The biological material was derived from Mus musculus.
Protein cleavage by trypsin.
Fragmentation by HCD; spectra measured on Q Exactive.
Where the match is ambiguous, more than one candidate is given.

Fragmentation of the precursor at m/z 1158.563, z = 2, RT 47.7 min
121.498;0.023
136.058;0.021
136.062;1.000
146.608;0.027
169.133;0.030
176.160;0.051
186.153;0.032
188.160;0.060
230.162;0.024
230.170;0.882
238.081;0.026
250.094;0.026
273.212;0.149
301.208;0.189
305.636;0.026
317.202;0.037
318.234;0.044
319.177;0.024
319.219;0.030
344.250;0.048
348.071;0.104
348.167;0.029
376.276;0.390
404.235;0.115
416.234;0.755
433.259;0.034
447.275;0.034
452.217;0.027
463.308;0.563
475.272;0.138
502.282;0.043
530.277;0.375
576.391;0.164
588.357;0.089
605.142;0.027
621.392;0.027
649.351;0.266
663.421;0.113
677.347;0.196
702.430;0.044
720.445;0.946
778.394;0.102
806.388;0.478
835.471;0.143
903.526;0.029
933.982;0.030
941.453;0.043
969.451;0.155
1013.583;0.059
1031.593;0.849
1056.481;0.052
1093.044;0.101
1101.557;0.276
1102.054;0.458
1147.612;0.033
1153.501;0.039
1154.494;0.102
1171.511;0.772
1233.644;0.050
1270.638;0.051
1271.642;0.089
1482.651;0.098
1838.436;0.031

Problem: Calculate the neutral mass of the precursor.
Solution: 2315.111 Da; that is (m/z − 1.00728) times 2.

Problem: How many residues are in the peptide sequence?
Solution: The peptide is 17 residues long.

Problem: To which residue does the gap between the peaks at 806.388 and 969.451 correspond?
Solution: gap=163.063; residue=tyrosine (Y); residue mass=163.063

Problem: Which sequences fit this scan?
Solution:
#1 [TMT6plex]-ADNFEYSDPVDGSISK[TMT6plex]N (90%)

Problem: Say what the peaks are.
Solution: 230.17 cleaved tag, 273.21 a1, 301.21 b1, 416.23 b2, 502.28 a3, 530.28 b3, 649.35 a4, 677.35 b4, 778.39 a5, 806.39 b5, 941.45 a6, 969.45 b6, 1056.48 b7, 1153.50 b8-H2O, 1154.49 b8-NH3, 1171.51 b8, 1482.65 b11